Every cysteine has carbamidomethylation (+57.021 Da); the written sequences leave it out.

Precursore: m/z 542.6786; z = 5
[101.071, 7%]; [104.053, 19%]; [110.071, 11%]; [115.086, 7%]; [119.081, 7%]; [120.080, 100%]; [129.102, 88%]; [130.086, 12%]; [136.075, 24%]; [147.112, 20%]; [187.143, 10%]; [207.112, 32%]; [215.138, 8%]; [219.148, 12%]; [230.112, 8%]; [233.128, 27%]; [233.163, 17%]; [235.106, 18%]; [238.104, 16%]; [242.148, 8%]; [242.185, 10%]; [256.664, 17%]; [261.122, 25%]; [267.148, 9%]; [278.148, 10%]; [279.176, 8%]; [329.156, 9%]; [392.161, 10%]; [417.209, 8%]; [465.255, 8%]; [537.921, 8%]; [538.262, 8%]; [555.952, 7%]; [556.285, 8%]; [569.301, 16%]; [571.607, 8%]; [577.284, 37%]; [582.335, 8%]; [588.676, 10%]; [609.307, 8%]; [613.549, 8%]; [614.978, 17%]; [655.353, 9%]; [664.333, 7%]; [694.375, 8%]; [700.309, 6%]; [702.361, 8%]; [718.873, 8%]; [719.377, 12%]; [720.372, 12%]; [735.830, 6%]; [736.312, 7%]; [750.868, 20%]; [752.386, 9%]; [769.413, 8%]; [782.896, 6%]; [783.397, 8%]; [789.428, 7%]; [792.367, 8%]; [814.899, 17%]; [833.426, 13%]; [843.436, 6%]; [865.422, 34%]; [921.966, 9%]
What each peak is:
  101.07 Q immonium
  104.05 M immonium
  110.07 H immonium
  120.08 F immonium
  129.10 y1-18
  130.09 y1-17
  136.08 Y immonium
  147.11 y1
  242.19 b2
  392.16 internal-PYM
  577.28 y15^3
  582.34 y5
  614.98 y16^3
  702.36 b6-18
  718.87 y13-64^2
  719.38 y13-64^2 isotope
  720.37 b6
  750.87 y13^2
  782.90 y14-64^2
  783.40 y14-64^2 isotope
  814.90 y14^2
  833.43 y15-64^2
  865.42 y15^2
  921.97 y16^2
Proposed peptides:
- LKPYMSFLTQCRPLSASM[Oxidation]HNAIK (confidence 90%)
Modified residues: oxidation on M18
Elemental formula: C119H193N33O33S3
Monoisotopic mass: 2708.3601 Da
Backbone bonds with an ion: 8 of 22
Taxon: Homo sapiens

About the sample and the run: The sample was obtained from Homo sapiens. The sample: extract: whole proteome; method: triplex SILAC (light/medium/heavy), basic reversed-phase fractionation, Q Exactive; silac mix: light lenalidomide 1 uM, medium lenalidomide 10 uM, heavy DMSO; fraction: 24. Protease: trypsin. Tandem mass spectra were obtained by HCD.